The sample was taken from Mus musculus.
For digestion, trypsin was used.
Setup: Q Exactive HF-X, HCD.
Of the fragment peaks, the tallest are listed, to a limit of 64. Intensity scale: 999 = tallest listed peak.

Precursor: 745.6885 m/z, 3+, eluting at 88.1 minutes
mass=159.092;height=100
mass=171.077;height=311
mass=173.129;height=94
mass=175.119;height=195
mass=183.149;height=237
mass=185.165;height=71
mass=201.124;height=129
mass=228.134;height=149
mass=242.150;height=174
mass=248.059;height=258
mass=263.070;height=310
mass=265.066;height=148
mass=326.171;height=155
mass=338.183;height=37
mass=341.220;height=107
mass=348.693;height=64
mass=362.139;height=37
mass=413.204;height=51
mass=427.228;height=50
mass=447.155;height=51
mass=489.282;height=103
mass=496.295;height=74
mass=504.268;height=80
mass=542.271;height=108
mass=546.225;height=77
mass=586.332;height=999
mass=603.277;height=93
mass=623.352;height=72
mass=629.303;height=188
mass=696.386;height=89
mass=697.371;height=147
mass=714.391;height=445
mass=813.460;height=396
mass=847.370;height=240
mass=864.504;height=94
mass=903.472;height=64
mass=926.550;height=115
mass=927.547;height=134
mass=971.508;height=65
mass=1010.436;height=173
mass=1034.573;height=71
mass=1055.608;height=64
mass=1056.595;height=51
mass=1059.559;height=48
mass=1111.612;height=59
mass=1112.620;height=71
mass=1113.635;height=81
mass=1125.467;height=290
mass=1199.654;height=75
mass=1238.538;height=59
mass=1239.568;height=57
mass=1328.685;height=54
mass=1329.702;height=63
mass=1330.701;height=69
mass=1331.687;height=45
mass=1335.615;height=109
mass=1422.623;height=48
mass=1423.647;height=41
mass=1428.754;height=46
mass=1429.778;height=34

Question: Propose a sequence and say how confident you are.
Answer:
* IQTEMPLSPIDYSMSGFYR [99%]

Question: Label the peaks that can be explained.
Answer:
ion	m/z
y1+ +R	175.119
y2+ +Y	338.183
y4+ +GF	542.271
y5+ +S	629.303
y7+ +SM	847.370
y8+ +Y	1010.436
y9+ +D	1125.467
y10+ +I	1238.538
y11+ +P	1335.615
y12+ +S	1422.623
b2+ +IQ	242.150
b5+ +TEM	603.277
b3-NH3+	326.171
internal TEM	362.139
internal SPID	413.204

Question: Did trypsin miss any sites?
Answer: No site was missed.

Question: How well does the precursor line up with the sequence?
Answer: Taking 745.6869 as the calculated m/z, the error equals +2.2 ppm.

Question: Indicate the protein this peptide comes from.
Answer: MORC family CW-type zinc finger protein 4 (Morc4, Q8BMD7), residues 574 to 592.

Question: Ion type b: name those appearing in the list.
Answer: b2 and b5.